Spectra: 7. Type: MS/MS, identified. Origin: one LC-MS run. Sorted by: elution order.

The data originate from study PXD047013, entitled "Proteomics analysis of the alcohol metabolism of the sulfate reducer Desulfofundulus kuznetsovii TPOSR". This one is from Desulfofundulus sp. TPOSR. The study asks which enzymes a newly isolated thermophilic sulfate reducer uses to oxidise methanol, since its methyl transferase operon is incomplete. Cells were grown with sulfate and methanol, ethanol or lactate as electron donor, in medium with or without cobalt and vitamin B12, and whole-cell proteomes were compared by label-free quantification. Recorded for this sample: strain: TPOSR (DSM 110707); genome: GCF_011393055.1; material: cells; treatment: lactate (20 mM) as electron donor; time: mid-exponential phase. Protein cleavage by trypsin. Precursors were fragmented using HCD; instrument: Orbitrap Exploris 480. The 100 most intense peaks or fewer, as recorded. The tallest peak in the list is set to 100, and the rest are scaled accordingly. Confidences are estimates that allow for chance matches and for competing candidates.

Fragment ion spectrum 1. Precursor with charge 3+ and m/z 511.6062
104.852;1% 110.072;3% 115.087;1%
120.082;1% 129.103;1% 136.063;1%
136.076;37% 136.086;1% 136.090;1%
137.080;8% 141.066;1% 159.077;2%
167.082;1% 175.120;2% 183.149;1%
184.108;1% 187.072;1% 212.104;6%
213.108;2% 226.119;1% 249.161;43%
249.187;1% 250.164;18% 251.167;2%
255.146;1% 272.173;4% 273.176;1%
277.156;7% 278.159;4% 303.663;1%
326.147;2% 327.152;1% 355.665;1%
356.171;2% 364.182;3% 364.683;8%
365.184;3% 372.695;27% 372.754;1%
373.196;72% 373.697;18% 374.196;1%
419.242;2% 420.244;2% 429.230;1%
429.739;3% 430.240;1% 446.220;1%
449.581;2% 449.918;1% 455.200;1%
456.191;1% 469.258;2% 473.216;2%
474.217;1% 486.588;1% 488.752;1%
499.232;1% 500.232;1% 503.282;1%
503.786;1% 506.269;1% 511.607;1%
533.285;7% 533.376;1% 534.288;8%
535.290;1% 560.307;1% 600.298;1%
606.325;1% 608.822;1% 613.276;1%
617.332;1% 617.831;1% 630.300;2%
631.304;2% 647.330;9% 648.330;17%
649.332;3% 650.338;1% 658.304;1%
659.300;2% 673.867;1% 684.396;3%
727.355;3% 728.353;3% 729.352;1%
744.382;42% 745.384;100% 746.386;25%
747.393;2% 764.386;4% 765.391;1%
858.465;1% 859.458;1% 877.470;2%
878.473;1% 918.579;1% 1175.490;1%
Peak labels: [(175.12, "y1 +R"), (469.26, "y3 +FF"), (606.33, "y4 +H"), (303.66, "y4^2"), (764.39, "y6 +SA"), (877.47, "y7 +I"), (503.28, "y8^2 +K"), (560.31, "y9^2 +N"), (617.33, "y10^2 +N"), (673.87, "y11^2 +L"), (449.58, "y11^3"), (187.07, "b2 +GE"), (859.46, "y7-18"), (608.82, "y10-17^2"), (159.08, "a2"), (511.61, "parent^3"), (110.07, "imm H"), (120.08, "imm F"), (449.92, "y11^3+i"), (503.79, "y8^2+i"), (617.83, "y10^2+i"), (765.39, "y6+i"), (878.47, "y7+i")]
Proposed sequence: GELNNKISAHFFR
Confidence in the match: probable
Competing matches: -

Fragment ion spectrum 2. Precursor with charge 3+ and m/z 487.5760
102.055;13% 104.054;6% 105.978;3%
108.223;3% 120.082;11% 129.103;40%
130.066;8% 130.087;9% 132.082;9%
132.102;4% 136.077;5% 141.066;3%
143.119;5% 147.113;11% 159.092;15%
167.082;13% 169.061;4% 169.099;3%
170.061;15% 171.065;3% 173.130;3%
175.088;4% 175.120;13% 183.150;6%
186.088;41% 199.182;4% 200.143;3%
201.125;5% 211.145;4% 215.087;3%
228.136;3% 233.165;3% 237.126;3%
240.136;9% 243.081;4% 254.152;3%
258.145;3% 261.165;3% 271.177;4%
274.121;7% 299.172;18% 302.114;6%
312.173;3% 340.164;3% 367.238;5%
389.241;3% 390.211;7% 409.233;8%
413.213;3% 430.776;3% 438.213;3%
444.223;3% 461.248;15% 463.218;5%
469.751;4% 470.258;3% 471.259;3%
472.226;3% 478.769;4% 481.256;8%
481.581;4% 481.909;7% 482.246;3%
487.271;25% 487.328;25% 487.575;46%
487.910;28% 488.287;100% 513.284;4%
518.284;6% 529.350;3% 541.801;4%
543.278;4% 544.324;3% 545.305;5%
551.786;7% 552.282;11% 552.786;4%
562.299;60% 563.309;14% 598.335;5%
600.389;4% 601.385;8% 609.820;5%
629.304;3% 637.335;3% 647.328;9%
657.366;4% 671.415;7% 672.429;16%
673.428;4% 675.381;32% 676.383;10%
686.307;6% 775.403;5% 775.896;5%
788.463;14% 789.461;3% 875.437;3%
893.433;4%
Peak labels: [(147.11, "y1 +K"), (389.24, "y3 +LE"), (518.28, "y4 +E"), (647.33, "y5 +E"), (481.26, "y7^2 +WK"), (545.31, "y8^2 +K"), (609.82, "y9^2 +E"), (243.08, "b2 +[Gln->pyro-Glu]-QM"), (686.31, "b5 +EKW"), (472.23, "b7^2 +KE"), (129.10, "y1-18"), (130.09, "y1-17"), (258.15, "y2-18"), (130.07, "y2-17^2"), (463.22, "b7-18^2"), (215.09, "a2"), (481.58, "parent-18^3"), (481.91, "parent-17^3"), (487.58, "parent^3"), (102.06, "imm E"), (104.05, "imm M"), (159.09, "imm W"), (482.25, "parent-17^3+i"), (487.91, "parent^3+i")]
Proposed sequence: [Gln->pyro-Glu]-QMEKWKEELEK
Confidence in the match: secure
Competing matches: -

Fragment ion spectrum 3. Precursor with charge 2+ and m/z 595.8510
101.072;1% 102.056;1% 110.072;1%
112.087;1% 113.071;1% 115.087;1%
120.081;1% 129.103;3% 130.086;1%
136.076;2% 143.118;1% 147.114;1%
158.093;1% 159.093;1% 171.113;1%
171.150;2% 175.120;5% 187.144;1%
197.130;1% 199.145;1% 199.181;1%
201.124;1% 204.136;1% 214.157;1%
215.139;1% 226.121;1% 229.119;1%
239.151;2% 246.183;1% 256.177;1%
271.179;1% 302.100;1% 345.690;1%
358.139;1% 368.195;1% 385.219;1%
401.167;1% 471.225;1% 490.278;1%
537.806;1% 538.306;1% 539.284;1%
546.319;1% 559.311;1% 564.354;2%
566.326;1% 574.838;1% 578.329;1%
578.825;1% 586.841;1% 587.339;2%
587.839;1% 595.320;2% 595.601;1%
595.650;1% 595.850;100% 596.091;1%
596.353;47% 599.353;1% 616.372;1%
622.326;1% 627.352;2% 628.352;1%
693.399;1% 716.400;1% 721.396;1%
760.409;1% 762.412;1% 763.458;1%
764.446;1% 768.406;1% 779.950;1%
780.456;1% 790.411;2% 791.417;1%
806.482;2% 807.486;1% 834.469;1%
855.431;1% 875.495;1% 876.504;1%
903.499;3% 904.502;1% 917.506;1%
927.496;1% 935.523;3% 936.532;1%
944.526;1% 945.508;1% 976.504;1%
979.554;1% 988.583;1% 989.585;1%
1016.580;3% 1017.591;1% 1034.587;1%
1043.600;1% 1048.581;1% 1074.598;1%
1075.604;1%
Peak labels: [(175.12, "y1 +R"), (564.35, "y4 +YLL"), (693.40, "y5 +E"), (806.48, "y6 +L"), (935.52, "y7 +E"), (546.32, "y8^2 +R"), (256.18, "b2 +VR"), (385.22, "b3 +E"), (627.35, "b5 +LE"), (790.41, "b6 +Y"), (903.50, "b7 +L"), (1016.58, "b8 +L"), (158.09, "y1-17"), (271.18, "y2-17"), (917.51, "y7-18"), (1074.60, "y8-17"), (537.81, "y8-17^2"), (239.15, "b2-17"), (368.20, "b3-17"), (599.35, "a5"), (762.41, "a6"), (988.58, "a8"), (586.84, "parent-18^2"), (587.34, "parent-17^2"), (595.85, "parent^2"), (102.06, "imm E"), (112.09, "imm R-17"), (136.08, "imm Y"), (538.31, "y8-17^2+i"), (587.84, "parent-17^2+i"), (596.35, "parent^2+i"), (628.35, "b5+i"), (791.42, "b6+i"), (807.49, "y6+i"), (904.50, "b7+i"), (936.53, "y7+i"), (989.59, "a8+i"), (1017.59, "b8+i"), (1075.60, "y8-17+i")]
Proposed sequence: VRELEYLLR
Confidence in the match: secure
Competing matches: -

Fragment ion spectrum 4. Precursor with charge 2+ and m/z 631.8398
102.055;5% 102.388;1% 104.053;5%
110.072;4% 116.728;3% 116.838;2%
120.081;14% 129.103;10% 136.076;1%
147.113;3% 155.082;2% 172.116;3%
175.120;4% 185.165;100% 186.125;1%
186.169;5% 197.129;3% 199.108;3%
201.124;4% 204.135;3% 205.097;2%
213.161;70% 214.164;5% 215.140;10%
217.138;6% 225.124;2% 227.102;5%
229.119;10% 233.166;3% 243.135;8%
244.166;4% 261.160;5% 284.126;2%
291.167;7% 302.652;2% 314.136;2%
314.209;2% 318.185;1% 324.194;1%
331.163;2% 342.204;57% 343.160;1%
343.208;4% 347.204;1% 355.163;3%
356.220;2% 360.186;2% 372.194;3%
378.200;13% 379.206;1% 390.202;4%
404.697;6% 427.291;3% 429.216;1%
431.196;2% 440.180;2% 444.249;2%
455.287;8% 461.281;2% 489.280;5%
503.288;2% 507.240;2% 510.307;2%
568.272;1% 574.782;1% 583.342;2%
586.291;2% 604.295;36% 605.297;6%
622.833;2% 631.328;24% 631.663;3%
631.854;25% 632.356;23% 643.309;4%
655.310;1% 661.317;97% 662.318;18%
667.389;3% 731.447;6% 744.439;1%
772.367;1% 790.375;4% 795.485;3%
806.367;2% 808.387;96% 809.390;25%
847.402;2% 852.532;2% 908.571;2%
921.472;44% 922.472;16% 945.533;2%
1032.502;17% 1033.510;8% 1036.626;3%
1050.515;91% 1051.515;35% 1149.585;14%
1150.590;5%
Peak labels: [(147.11, "y1 +K"), (204.14, "y2 +G"), (291.17, "y3 +S"), (378.20, "y4 +S"), (507.24, "y5 +E"), (604.30, "y6 +P"), (302.65, "y6^2"), (661.32, "y7 +G"), (331.16, "y7^2"), (808.39, "y8 +F"), (404.70, "y8^2"), (921.47, "y9 +L"), (1050.52, "y10 +E"), (1149.59, "y11 +V"), (213.16, "b2 +IV"), (342.20, "b3 +E"), (455.29, "b4 +L"), (129.10, "y1-18"), (186.13, "y2-18"), (360.19, "y4-18"), (586.29, "y6-18"), (643.31, "y7-18"), (790.38, "y8-18"), (1032.50, "y10-18"), (324.19, "b3-18"), (185.17, "a2"), (314.21, "a3"), (427.29, "a4"), (622.83, "parent-18^2"), (155.08, "int GP"), (199.11, "int PE-28"), (201.12, "int VE-28"), (205.10, "int FG"), (215.14, "int EL-28"), (225.12, "int EL-18"), (227.10, "int PE"), (229.12, "int VE"), (233.17, "int LF-28"), (243.14, "int EL"), (261.16, "int LF"), (284.13, "int GPE"), (314.14, "int PES"), (318.19, "int LFG"), (372.19, "int ELF-18"), (390.20, "int ELF"), (431.20, "int FGPE"), (102.06, "imm E"), (120.08, "imm F"), (186.17, "a2+i"), (214.16, "b2+i"), (343.21, "b3+i"), (379.21, "y4+i"), (605.30, "y6+i"), (662.32, "y7+i"), (809.39, "y8+i"), (922.47, "y9+i"), (1033.51, "y10-18+i"), (1051.52, "y10+i"), (1150.59, "y11+i")]
Proposed sequence: IVELFGPESSGK
Confidence in the match: secure
Competing matches: -

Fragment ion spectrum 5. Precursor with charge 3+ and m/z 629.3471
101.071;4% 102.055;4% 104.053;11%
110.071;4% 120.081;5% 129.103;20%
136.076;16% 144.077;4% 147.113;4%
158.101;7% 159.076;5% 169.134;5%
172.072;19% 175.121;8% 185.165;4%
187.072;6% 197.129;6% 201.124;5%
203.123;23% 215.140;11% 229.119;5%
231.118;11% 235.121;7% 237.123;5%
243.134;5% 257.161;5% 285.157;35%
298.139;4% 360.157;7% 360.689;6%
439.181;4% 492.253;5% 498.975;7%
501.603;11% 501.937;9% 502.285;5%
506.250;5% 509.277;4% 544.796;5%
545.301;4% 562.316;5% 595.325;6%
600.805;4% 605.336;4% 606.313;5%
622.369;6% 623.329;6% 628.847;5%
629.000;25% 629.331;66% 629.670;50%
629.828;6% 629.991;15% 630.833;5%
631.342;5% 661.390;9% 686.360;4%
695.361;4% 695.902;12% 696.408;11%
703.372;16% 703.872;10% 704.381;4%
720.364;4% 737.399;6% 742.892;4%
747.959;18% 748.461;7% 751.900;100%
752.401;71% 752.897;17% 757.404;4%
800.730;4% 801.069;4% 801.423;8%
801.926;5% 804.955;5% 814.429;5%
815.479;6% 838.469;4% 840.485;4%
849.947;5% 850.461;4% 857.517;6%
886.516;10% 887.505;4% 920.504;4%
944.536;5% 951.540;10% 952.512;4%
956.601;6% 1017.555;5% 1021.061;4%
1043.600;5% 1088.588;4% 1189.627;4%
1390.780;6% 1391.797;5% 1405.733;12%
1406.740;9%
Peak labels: [(175.12, "y1 +R"), (622.37, "y5"), (737.40, "y6 +D"), (850.46, "y7 +L"), (951.54, "y8 +T"), (1405.73, "y12"), (703.37, "y12^2"), (751.90, "y13^2 +P"), (801.42, "y14^2 +V"), (172.07, "b2 +NG"), (285.16, "b3 +I"), (605.34, "y5-17"), (720.36, "y6-17"), (360.69, "y6-17^2"), (742.89, "y13-18^2"), (144.08, "a2"), (257.16, "a3"), (623.33, "parent-18^3"), (439.18, "int PPDE"), (102.06, "imm E"), (136.08, "imm Y"), (703.87, "y12^2+i"), (752.40, "y13^2+i"), (752.90, "y13^2+2i"), (801.93, "y14^2+i"), (1406.74, "y12+i")]
Proposed sequence: NGIVPPDEITLDYVKGR
Confidence in the match: probable
Competing matches: -

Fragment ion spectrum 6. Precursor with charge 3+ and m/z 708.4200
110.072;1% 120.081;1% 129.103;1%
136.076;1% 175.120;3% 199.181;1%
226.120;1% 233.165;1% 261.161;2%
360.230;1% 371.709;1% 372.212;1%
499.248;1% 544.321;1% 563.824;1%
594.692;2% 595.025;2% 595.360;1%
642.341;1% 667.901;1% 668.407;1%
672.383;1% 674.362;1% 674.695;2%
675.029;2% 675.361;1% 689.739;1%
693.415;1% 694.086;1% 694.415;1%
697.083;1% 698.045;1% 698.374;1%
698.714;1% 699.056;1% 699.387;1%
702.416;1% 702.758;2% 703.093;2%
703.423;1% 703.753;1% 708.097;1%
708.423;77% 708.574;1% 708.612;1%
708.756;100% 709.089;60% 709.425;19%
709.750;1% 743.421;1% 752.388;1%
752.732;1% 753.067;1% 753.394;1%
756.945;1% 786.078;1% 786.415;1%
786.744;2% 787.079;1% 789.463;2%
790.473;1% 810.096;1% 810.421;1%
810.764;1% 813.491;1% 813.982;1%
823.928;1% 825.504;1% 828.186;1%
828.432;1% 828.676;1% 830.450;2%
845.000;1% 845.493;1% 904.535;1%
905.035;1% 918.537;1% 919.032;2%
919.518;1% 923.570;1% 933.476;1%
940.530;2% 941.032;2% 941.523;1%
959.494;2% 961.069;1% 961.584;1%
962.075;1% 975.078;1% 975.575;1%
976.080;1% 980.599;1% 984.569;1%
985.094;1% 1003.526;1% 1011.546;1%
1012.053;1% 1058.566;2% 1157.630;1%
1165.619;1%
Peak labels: [(175.12, "y1 +R"), (789.46, "y7"), (756.95, "y14^2"), (813.49, "y15^2 +I"), (594.69, "y16^3 +R"), (923.57, "b8"), (980.60, "b9 +G"), (667.90, "b12^2 +PTR"), (845.00, "b16^2"), (918.54, "b17^2 +F"), (975.08, "b18^2 +L"), (563.82, "y10-17^2"), (940.53, "y17-17^2"), (199.18, "a2"), (702.42, "parent-18^3"), (702.76, "parent-17^3"), (708.42, "parent^3"), (120.08, "imm F"), (595.03, "y16^3+i"), (595.36, "y16^3+2i"), (668.41, "b12^2+i"), (703.09, "parent-17^3+i"), (703.42, "parent-17^3+2i"), (703.75, "parent-17^3+3i"), (708.76, "parent^3+i"), (709.09, "parent^3+2i"), (709.43, "parent^3+3i"), (790.47, "y7+i"), (919.03, "b17^2+i"), (941.03, "y17-17^2+i"), (975.58, "b18^2+i"), (976.08, "b18^2+2i")]
Proposed sequence: LIDRIQALGPTRPLGSFLR
Confidence in the match: probable
Competing matches: -

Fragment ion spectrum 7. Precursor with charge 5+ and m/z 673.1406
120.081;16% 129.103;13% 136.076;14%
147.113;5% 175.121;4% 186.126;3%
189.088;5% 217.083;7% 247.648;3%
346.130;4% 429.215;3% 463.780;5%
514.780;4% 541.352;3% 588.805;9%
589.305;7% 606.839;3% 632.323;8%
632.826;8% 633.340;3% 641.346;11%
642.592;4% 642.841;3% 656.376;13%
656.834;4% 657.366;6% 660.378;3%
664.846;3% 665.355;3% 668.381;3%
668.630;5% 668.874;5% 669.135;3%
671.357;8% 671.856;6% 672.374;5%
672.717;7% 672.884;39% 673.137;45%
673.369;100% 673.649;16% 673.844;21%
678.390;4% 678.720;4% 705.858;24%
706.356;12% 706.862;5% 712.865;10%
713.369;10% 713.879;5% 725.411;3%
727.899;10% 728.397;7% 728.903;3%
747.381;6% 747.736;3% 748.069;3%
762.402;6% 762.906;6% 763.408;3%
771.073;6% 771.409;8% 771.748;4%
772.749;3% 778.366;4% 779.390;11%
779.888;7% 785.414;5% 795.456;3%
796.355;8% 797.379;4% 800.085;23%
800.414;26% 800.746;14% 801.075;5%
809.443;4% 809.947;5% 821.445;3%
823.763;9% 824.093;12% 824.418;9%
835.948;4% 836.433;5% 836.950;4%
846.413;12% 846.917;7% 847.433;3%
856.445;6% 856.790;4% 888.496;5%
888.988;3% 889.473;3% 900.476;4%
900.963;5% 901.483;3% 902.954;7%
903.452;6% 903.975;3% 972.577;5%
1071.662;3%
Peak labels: [(175.12, "y1 +R"), (247.65, "y3^2 +YR"), (588.81, "y9^2"), (632.32, "y10^2 +S"), (705.86, "y11^2 +F"), (779.39, "y12^2 +F"), (835.95, "y13^2 +L"), (633.34, "y15^3 +IN"), (747.38, "y18^3 +GRE"), (771.07, "y19^3 +A"), (800.09, "y20^3 +S"), (823.76, "y21^3 +A"), (796.36, "b8"), (846.41, "b17^2"), (902.95, "b18^2 +L"), (778.37, "b8-18"), (186.13, "a2"), (120.08, "imm F"), (136.08, "imm Y"), (589.31, "y9^2+i"), (632.83, "y10^2+i"), (706.36, "y11^2+i"), (706.86, "y11^2+2i"), (771.41, "y19^3+i"), (771.75, "y19^3+2i"), (779.89, "y12^2+i"), (800.41, "y20^3+i"), (800.75, "y20^3+2i"), (801.08, "y20^3+3i"), (824.09, "y21^3+i"), (846.92, "b17^2+i"), (903.45, "b18^2+i")]
Proposed sequence: NVVHGSDSPASAGREINLFFSPEELVDYRR
Confidence in the match: secure
Competing matches: -